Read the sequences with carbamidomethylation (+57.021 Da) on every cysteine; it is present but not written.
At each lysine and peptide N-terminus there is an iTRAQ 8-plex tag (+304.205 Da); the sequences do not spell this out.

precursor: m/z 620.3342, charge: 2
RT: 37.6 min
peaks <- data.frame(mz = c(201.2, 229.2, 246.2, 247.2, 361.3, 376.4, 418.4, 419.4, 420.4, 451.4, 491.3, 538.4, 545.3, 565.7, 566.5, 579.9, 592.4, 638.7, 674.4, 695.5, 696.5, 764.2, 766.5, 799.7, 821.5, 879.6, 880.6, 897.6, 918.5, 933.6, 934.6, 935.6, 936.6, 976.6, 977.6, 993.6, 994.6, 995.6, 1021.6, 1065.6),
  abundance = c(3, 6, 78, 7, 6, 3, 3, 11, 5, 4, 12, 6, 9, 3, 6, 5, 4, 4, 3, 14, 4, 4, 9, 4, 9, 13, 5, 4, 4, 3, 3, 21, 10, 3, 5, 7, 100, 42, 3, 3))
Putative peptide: NFEALN[Deamidated]AR
Confidence: almost certain, 99%
Modifications: deamidation on N6
Calculated mass: 1238.6562 Da
Precursor mass error: -1.9 ppm
Explained intensity: 74%
Bonds covered: 7 of 7
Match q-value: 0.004
Protein: Chromodomain-helicase-DNA-binding protein 4 (Chd4, E9PU01)
Measured neutral mass: 1238.654 Da
Stretches of unproven order: none
Interpreted peaks: 246.2 = y(2), 361.3 = y(3), 545.3 = y(5), 674.4 = y(6), 821.5 = y(7), 419.4 = b(1), 566.5 = b(2), 695.5 = b(3), 766.5 = b(4), 879.6 = b(5), 994.6 = b(6), 1065.6 = b(7), 229.2 = y(2)-NH3, 976.6 = b(6)-H2O, 977.6 = b(6)-NH3, 538.4 = a(2), 696.5 = b(3) M+1, 880.6 = b(5) M+1, 995.6 = b(6) M+1

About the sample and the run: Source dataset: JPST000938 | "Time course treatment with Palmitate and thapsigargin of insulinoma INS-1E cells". Species of origin: Rattus rattus. Recorded for this sample: material: INS-1E insulinoma cells; strain: INS-1E. enzyme=trypsin. The peptide ions were fragmented by CID; the mass spectrometer was LTQ Orbitrap Velos. Fragment m/z values are accurate only to about 0.5.